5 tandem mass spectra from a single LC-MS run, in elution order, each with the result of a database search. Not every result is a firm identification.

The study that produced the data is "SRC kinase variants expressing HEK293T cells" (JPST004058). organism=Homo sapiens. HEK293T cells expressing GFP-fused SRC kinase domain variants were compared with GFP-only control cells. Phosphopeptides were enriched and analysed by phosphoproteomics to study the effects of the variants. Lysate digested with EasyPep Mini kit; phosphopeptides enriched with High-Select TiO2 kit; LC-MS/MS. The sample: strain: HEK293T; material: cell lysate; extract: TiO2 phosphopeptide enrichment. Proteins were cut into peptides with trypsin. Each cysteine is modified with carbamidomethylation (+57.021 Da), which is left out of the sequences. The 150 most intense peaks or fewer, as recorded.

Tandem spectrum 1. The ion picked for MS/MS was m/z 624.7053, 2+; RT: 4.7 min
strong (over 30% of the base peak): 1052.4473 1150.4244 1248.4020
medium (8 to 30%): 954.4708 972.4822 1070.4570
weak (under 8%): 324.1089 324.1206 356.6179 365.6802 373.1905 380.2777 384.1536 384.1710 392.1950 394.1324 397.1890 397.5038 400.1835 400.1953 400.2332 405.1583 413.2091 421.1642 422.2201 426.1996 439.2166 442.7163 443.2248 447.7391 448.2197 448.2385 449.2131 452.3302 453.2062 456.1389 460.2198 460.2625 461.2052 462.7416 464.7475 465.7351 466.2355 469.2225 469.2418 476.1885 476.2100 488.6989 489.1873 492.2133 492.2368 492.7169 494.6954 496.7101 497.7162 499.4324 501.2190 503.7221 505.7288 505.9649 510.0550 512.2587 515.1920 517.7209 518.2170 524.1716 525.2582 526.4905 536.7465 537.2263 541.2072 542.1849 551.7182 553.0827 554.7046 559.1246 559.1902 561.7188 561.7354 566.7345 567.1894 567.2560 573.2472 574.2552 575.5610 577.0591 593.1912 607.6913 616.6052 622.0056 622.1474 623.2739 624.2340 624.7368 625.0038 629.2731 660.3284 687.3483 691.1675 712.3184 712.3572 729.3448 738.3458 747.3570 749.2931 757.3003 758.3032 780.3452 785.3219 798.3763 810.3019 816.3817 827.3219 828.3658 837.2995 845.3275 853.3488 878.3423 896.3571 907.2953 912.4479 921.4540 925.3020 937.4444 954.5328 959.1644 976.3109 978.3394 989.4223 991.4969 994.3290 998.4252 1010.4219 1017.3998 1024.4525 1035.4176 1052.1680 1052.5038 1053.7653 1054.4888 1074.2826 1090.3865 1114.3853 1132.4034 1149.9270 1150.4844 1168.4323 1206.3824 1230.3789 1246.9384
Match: unknown

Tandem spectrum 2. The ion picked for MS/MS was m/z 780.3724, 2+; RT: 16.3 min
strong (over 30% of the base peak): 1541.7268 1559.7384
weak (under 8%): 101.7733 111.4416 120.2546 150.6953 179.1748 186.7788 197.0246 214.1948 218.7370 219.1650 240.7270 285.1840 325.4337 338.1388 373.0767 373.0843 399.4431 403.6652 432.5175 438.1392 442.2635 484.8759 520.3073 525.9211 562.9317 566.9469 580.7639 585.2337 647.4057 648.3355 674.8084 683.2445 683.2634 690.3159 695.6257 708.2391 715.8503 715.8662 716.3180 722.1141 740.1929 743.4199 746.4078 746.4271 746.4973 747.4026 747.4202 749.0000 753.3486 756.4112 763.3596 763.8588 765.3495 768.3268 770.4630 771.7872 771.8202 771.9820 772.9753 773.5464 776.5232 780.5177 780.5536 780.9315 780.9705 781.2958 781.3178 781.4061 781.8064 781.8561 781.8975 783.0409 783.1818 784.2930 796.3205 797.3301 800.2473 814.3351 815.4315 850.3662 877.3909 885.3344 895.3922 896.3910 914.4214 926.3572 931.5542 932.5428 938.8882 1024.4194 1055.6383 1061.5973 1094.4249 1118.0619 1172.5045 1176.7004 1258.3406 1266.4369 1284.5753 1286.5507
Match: none found

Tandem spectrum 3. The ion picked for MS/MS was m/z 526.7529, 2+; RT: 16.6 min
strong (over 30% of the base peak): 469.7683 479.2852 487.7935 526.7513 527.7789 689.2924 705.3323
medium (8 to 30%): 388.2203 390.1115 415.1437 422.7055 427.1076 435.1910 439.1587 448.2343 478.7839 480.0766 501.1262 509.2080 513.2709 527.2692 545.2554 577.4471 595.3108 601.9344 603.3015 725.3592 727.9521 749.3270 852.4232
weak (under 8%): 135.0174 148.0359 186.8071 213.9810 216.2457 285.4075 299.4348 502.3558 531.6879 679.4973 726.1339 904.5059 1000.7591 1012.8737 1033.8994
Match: no confident match

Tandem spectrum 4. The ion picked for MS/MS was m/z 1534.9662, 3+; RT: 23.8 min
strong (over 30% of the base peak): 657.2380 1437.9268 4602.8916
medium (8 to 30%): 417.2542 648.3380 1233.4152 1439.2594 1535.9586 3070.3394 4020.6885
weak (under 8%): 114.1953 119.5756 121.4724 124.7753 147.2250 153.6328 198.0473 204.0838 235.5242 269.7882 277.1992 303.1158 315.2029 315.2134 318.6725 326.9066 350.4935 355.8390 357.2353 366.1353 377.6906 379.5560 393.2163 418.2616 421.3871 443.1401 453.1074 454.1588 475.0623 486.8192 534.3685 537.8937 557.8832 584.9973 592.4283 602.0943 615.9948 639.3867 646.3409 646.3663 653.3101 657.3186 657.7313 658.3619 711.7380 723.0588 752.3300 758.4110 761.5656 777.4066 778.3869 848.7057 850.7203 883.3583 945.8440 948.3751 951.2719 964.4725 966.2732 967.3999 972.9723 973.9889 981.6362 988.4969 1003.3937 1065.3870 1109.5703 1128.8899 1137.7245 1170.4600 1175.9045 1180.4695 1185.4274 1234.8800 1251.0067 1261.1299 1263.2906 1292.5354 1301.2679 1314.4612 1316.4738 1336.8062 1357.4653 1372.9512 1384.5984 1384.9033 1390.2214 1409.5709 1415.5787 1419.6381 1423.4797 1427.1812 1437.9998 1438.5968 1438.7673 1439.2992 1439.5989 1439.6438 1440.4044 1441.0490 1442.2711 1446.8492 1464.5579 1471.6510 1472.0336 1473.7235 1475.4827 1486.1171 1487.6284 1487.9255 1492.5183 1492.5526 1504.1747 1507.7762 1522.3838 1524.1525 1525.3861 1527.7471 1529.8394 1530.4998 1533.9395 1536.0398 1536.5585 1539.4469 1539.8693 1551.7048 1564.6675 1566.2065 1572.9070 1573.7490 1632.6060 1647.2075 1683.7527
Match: unidentified

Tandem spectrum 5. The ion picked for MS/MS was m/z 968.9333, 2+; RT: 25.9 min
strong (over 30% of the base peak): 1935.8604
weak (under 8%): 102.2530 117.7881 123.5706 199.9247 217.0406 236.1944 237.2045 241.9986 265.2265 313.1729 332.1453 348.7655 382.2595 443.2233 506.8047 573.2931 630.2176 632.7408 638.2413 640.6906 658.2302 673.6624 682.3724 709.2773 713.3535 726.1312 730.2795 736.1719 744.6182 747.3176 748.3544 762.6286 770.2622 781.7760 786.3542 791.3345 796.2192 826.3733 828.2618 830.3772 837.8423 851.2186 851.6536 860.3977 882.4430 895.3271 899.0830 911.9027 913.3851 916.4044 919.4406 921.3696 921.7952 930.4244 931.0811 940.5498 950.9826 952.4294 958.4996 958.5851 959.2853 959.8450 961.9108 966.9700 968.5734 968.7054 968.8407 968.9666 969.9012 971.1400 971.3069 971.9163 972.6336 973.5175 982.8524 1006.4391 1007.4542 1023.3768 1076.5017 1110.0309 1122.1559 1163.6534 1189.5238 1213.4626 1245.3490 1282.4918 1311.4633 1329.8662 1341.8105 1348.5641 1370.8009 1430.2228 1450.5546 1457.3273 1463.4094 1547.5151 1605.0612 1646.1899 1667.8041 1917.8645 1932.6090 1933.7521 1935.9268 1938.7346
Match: no reliable match